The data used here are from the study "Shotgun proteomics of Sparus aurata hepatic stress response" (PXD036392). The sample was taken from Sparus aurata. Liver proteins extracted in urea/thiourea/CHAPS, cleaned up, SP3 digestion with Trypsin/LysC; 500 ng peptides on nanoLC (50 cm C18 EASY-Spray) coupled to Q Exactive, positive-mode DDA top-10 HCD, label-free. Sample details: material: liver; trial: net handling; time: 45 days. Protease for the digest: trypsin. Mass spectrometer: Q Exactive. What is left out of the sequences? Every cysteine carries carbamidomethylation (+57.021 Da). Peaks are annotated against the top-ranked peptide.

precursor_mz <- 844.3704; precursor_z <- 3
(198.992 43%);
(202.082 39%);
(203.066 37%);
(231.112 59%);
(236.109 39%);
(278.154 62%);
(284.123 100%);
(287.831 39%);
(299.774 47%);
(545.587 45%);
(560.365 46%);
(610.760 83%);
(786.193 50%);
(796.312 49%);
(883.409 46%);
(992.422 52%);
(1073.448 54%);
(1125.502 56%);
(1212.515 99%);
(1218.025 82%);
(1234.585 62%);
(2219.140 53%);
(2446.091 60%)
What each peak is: 278.154 -> y2; 284.123 -> b3; 610.760 -> b10²⁺; 1125.502 -> y9; 1212.515 -> y10
Assignment: PADYNGRWEMVSNENFEDVMK (0.90)
Formula: C109H159N29O37S2; Calculated monoisotopic mass: 2530.0893 Da; Cleavages seen: 5 of 20; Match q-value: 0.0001; From protein: Cellular retinoic acid-binding protein 1 (RBP2, A0A185NW17); Protein's organism: Sparus aurata; Neutral mass: 2530.089 Da; Order taken from the database: P1-D3, Y4-M10, N13-V19, M20-K21